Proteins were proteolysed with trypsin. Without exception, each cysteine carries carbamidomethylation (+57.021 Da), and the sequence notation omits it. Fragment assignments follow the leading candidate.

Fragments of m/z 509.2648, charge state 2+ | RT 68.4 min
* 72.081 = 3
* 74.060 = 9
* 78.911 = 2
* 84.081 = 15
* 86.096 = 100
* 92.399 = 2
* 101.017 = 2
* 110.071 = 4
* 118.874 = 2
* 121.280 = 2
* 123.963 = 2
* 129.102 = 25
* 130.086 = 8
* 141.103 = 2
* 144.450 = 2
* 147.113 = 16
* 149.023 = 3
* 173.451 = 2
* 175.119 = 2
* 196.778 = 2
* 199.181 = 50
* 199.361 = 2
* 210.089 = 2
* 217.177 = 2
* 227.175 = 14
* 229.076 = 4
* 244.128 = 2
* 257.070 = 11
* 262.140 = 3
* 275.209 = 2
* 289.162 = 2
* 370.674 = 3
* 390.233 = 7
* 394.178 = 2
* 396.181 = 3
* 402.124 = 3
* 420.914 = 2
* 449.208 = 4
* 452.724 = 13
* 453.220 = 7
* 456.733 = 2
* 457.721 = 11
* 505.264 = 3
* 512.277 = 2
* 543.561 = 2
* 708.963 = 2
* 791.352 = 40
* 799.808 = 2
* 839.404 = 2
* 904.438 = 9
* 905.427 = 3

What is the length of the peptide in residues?
It contains 9 residues.

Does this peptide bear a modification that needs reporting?
No reportable modification.

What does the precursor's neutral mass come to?
Applying (m/z − 1.00728) × 2 yields 1016.515 Da.

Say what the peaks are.
K-NH3 immonium	84.081
L/I immonium	86.096
y1-H2O	129.102
y1-NH3	130.086
y1	147.113
a2	199.181
b2	227.175
y2-H2O	244.128
y2	262.140
y3	390.233
y7(2+)	396.181
GNDD internal	402.124
y8(2+)	452.724
y4	505.264
y7	791.352
y8	904.438

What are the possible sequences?
- ILGNDDKDK (0.99)